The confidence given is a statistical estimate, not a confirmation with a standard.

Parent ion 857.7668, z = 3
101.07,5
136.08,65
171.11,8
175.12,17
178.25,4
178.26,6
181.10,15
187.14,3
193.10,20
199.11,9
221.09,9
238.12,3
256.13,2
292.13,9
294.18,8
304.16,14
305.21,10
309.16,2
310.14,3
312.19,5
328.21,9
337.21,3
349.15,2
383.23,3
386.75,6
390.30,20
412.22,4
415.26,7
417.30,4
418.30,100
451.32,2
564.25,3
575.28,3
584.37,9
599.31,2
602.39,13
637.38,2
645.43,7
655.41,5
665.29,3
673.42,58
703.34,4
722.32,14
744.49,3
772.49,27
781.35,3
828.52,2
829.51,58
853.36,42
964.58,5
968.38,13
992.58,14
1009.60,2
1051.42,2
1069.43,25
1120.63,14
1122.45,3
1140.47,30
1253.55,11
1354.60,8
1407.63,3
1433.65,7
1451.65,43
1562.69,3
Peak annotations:
* 175.12 = y(1)
* 304.16 = y(2)
* 564.25 = y(4)
* 665.29 = y(5)
* 722.32 = y(6)
* 853.36 = y(7)
* 968.38 = y(8)
* 1069.43 = y(9)
* 1140.47 = y(10)
* 1253.55 = y(11)
* 1354.60 = y(12)
* 1451.65 = y(13)
* 418.30 = b(1)
* 602.39 = b(3)
* 673.42 = b(4)
* 772.49 = b(5)
* 829.51 = b(6)
* 992.58 = b(7)
* 1120.63 = b(8)
* 1051.42 = y(9)-18
* 1122.45 = y(10)-18
* 1433.65 = y(13)-18
* 1562.69 = y(14)-17
* 781.35 = y(14)-18^2+
* 584.37 = b(3)-18
* 655.41 = b(4)-18
* 390.30 = a(1)
* 645.43 = a(4)
* 744.49 = a(5)
* 964.58 = a(7)
* 171.11 = int. AV
* 181.10 = int. PT-18
* 193.10 = int. GY-28
* 199.11 = int. PT
* 221.09 = int. GY
* 238.12 = int. PSA-18
* 256.13 = int. PSA
* 292.13 = int. YQ
* 294.18 = int. PTL-18
* 312.19 = int. PTL
* 349.15 = int. GYQ
* 383.23 = int. PTLA
* 412.22 = int. PSAVG
* 575.28 = int. PSAVGY
* 599.31 = int. PTLATD
* 101.07 = imm(Q)
* 136.08 = imm(Y)
* 305.21 = cleaved tag
Best hit: [TMTpro]-IPSAVGYQPTLATDMGTMQ[Deamidated]ER - 0.98
PTMs: a TMTpro tag on the N-terminus and deamidation on Q19 | Calculated monoisotopic mass: 2570.2681 Da | Precursor error: +4.1 ppm | Matched intensity: 92% | Cleavages seen: 18 of 20 | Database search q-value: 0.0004 | Protein's organism: Mus musculus

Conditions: Source organism: Mus musculus. Recorded for this sample: material: heart. Proteolysis: trypsin. Fragment spectra were generated by HCD and measured on Orbitrap Fusion Lumos.